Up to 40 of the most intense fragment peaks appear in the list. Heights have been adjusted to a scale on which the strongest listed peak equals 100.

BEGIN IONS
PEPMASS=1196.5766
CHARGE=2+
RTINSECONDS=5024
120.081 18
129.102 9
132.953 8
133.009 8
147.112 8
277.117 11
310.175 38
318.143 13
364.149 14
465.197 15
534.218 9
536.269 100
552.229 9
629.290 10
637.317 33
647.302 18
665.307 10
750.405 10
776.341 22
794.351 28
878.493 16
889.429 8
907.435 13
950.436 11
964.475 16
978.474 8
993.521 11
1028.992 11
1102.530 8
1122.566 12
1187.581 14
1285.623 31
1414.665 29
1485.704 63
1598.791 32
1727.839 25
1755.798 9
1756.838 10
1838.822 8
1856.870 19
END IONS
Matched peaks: 147.112 is y1 +K, 310.175 is y2 +Y, 536.269 is y4 +PE, 637.317 is y5 +T, 750.405 is y6 +L, 878.493 is y7 +K, 993.521 is y8 +D, 1122.566 is y9 +E, 1285.623 is y10 +Y, 1414.665 is y11 +E, 1485.704 is y12 +A, 1598.791 is y13 +I, 1727.839 is y14 +E, 964.475 is y16++ +SL, 1028.992 is y17++ +E, 1102.530 is y18++ +F, 465.197 is b4, 552.229 is b5 +S, 665.307 is b6 +L, 794.351 is b7 +E, 907.435 is b8 +I, 978.474 is b9 +A, 1856.870 is b16, 129.102 is y1-H2O, 318.143 is b3-H2O, 534.218 is b5-H2O, 647.302 is b6-H2O, 776.341 is b7-H2O, 889.429 is b8-H2O, 277.117 is int(FE), 364.149 is int(SFE), 120.081 is F immonium
Sequences that fit:
  TSFESLEIAEYEDKLTPEYK [almost certain, 99%]
Mods: none
Molecular formula: C108H162N22O39
Precursor mass error: +0.7 ppm
Backbone bonds with an ion: 17 of 19
Protein match: Zn-dependent PLC domain-containing protein (AXG93_3242s1490, A0A176WK08)
Position in protein: 78-97
Species: Marchantia polymorpha
Measured neutral mass: 2391.139 Da
Order not shown by the fragments: T1-S2, P17-E18

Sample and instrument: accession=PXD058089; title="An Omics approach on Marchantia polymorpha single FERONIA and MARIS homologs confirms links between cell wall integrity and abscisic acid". The sample was taken from Marchantia polymorpha. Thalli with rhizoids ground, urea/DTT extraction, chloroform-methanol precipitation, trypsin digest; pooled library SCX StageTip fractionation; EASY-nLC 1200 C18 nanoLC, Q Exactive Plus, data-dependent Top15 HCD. Sample details: run type: fraction series; material: thallus with rhizoids; pooled conditions: Tak-1, Tak-2, Mpfer-1, Mpmri-1; extract: strong cation exchange fractionation; fraction: SCX fraction 8. enzyme=trypsin. Precursors were fragmented using HCD; instrument: Q Exactive Plus.